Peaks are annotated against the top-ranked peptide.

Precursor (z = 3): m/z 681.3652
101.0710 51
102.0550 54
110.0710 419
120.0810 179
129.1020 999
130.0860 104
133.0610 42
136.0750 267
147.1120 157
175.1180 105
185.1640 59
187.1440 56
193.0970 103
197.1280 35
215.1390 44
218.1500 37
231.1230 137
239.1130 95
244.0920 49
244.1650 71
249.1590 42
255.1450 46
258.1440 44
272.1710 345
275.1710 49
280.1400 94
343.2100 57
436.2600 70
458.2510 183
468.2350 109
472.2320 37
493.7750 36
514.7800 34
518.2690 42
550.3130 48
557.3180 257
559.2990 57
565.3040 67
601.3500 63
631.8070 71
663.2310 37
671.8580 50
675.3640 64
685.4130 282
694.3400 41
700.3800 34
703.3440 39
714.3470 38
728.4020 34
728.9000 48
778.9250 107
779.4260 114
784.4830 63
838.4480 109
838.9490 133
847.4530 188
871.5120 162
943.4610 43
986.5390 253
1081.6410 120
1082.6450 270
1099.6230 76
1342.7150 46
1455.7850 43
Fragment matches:
- 175.1180: y_1 +R
- 272.1710: y_2 +P
- 458.2510: y_3 +W
- 557.3180: y_4 +V
- 685.4130: y_5 +K
- 343.2100: y_5^2
- 784.4830: y_6 +V
- 871.5120: y_7 +S
- 436.2600: y_7^2
- 986.5390: y_8 +D
- 493.7750: y_8^2
- 1099.6230: y_9 +I
- 550.3130: y_9^2
- 1342.7150: y_11 +N(deam)Q
- 671.8580: y_11^2
- 1455.7850: y_12 +L
- 728.4020: y_12^2
- 778.9250: y_13^2 +T
- 847.4530: y_14^2 +H
- 565.3040: y_14^3
- 700.3800: b_6
- 943.4610: b_8 +N(deam)Q
- 472.2320: b_8^2
- 255.1450: y_2-17
- 838.4480: y_14-18^2
- 468.2350: b_4-18
- 193.0970: a_2
- 675.3640: precursor-18^3
- 187.1440: int. TL-28
- 197.1280: int. TL-18
- 215.1390: int. TL
- 239.1130: int. HT
- 244.0920: int. N(deam)Q
- 101.0710: Imm-Q
- 110.0710: Imm-H
- 136.0750: Imm-Y
- 728.9000: y_12^2 iso1
- 779.4260: y_13^2 iso1
- 838.9490: y_14-18^2 iso1
Peptide call: GYKHTLN(deam)QIDSVKVWPR (low, 55%); alternatively GYKHTLNQ(deam)IDSVKVWPR (low, 45%)
Positional isomers that this scan does not fully resolve.
Taxon: Bos taurus

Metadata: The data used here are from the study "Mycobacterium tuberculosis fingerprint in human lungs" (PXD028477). Species in the dataset: Homo sapiens and Mycobacterium tuberculosis H37Rv. Proof-of-concept study testing whether pulmonary tuberculosis can be diagnosed from exhaled breath condensate (EBC) by detecting Mycobacterium tuberculosis lipids, lipoarabinomannan and proteins. Label-free proteomics compared individual EBCs from smear-positive adult TB patients and culture- or smear-positive children with healthy adults, healthy children and adults with bacterial pneumonia, and followed some children during anti-TB treatment. Proteolytic enzyme: trypsin. Note that the instrument was Q Exactive HF-X.